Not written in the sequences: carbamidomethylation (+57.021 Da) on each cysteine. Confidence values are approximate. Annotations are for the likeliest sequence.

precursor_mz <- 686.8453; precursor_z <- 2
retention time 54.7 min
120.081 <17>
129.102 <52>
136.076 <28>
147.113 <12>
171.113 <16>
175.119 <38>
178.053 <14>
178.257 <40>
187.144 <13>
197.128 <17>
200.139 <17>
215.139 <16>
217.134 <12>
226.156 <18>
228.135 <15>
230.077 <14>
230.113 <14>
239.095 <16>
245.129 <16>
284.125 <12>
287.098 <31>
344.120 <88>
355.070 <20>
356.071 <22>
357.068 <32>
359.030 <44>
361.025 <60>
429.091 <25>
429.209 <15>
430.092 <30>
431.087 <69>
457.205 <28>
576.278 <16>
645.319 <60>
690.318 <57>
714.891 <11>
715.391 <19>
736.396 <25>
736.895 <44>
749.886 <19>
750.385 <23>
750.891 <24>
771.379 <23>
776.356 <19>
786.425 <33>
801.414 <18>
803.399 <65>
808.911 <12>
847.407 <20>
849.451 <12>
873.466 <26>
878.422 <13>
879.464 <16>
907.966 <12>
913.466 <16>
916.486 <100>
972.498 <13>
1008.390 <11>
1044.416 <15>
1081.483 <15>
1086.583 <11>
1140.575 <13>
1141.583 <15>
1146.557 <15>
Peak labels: 175.12 y1 +R; 576.28 y5; 690.32 y6 +N; 803.40 y7 +I; 916.49 y8 +L; 1086.58 y10 +GI; 230.08 b2 +(carb)-GE; 287.10 b3 +G; 344.12 b4 +G; 457.21 b5 +I; 429.21 a5; 228.14 internal-GGI
Peptide call: (carb)-GEGGILINSQGER - 85%
Elemental formula: C55H93N19O22; Monoisotopic mass: 1371.6743 Da; Precursor error: +1.3 ppm; Share of listed intensity explained: 29%; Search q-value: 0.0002; Source protein: Succinate dehydrogenase [ubiquinone] flavoprotein subunit, mitochondrial (Sdha, Q8K2B3); Location: 313-325; Organism: Mus musculus; Order not fixed by the main ion series: G1-E2, S9-E12

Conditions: The sample is from Mus musculus. The sample: material: kidney; time: adult; extract: 80S ribosome (monosome) proteins. Digestion was done with trypsin. For these measurements the instrument was Orbitrap Fusion Lumos and fragmentation was done by HCD.